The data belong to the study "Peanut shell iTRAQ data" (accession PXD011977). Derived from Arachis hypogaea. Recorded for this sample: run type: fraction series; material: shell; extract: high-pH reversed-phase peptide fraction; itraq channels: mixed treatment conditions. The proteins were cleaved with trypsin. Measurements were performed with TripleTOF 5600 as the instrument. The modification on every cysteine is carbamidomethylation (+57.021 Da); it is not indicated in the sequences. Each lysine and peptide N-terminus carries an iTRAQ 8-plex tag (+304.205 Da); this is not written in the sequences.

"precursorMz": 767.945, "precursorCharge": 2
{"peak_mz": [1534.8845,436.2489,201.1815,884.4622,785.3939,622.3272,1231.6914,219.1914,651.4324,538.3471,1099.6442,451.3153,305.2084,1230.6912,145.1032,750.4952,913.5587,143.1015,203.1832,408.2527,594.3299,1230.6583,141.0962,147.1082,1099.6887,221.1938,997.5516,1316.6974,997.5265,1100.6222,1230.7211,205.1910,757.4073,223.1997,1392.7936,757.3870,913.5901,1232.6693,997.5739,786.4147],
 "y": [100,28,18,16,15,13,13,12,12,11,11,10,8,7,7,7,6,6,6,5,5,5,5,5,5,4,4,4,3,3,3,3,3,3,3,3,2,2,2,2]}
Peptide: MWYVLSK
Est. probability: 0.99
Share of listed intensity explained: 67%
Bonds covered: 6 of 6
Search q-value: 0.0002
Observed mass: 1533.875 Da
Peak assignments: {"y1": 451.3153, "y2": 538.3471, "y3": 651.4324, "y4": 750.4952, "y5": 913.5587, "y6": 1099.6442, "b1": 436.2489, "b2": 622.3272, "b3": 785.3939, "b4": 884.4622, "b5": 997.5516, "a1": 408.2527, "a2": 594.3299, "a3": 757.4073, "precursor": 1534.8845, "whole tag": 305.2084}